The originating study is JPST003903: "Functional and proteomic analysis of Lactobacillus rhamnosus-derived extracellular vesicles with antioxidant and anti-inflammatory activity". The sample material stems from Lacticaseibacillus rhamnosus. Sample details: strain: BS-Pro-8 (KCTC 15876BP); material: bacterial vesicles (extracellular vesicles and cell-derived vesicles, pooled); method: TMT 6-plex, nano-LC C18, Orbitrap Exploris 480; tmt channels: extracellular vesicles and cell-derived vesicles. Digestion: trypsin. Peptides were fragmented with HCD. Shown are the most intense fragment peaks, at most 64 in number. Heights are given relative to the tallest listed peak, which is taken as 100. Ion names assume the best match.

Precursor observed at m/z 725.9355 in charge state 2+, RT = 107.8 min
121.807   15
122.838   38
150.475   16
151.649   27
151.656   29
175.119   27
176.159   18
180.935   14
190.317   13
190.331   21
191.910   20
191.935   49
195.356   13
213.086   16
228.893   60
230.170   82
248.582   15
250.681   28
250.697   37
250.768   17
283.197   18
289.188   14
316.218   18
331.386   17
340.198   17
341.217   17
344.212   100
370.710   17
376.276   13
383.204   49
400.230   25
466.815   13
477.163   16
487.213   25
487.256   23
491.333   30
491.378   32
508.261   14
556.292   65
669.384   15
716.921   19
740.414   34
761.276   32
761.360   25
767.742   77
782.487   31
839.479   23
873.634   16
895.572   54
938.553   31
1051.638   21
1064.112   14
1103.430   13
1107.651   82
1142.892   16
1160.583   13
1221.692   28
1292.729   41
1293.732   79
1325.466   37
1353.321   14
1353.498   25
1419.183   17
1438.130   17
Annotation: y1 at 175.12, cleaved tag at 230.17, a1 at 316.22, b1 at 344.21, y4-NH3 at 383.20, y4 at 400.23, b3 at 556.29, prec-H2O++ at 716.92, b5 at 740.41, y8 at 782.49, b6 at 839.48, y9 at 895.57, b7 at 938.55, b8 at 1051.64, y11 at 1107.65
Top candidate: [+229.1629]-NPDIAVVIPGAR
Conf.: 0.99
Modifications: a TMT 6/10/11-plex tag on the N-terminus
Formula: C62[13C]4H112N17[15N]O18
Precursor mass error: +4.0 ppm
Precursor neutral mass: 1449.856 Da
Order not fixed by the main ion series: P2-D3, P9-A11